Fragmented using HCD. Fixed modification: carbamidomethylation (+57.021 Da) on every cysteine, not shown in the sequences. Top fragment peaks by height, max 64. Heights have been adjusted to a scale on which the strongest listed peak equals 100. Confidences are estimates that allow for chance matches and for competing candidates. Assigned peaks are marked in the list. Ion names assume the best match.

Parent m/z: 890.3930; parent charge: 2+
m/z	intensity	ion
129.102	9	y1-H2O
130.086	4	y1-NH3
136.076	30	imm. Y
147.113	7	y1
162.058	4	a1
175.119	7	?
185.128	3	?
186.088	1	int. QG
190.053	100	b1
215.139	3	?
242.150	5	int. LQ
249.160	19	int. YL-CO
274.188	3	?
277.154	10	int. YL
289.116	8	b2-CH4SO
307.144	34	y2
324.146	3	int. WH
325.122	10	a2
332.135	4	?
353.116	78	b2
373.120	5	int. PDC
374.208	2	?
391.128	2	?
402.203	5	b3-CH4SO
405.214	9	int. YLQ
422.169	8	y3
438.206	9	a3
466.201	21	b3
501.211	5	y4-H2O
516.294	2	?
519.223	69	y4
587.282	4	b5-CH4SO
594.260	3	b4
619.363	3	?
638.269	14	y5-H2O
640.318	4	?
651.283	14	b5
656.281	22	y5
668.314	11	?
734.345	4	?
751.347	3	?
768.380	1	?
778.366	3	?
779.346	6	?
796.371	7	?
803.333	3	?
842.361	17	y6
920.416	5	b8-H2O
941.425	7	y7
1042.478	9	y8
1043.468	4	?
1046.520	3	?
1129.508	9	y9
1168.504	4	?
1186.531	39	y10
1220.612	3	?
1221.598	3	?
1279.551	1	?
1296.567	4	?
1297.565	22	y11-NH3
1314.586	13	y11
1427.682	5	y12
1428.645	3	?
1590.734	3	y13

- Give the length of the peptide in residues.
  It has 14 residues.

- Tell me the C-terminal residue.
  K (lysine).

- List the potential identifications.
  - [Acetyl]-M[Oxidation]YLQGSTVWHPDCK [very high, 99%]

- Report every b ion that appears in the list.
  b1, b2, b3, b4 and b5.

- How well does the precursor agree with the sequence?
  Calculated m/z 890.3951 implies an error of -2.3 ppm.

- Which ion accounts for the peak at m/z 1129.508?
  Ion y9 is the peak at m/z 1129.508: the last 9 residues (STVWHPDCK), charge 1+.